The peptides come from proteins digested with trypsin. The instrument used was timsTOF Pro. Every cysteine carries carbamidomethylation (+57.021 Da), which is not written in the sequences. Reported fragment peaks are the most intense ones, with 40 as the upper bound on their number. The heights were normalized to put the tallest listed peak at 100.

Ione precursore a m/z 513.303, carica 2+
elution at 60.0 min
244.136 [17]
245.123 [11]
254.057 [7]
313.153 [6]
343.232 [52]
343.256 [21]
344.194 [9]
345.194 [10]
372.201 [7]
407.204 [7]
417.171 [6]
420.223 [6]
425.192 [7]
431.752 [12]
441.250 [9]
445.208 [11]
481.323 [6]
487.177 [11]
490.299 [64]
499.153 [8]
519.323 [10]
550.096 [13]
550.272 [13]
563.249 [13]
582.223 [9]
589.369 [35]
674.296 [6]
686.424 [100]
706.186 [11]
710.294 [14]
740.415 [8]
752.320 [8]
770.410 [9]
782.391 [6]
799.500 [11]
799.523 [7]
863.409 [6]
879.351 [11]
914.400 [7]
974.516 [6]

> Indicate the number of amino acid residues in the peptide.
Peptide length = 9 residues.

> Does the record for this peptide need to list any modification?
None to report.

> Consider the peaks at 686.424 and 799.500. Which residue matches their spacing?
A gap of 113.076 fits leucine or isoleucine (L/I), residue mass 113.084.

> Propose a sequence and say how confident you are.
- EPIPVFPVK (prob. 99%)

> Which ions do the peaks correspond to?
343.23  y3 +PVK
490.30  y4 +F
589.37  y5 +V
686.42  y6 +P
799.50  y7 +I
344.19  int PVF
441.25  int PVFP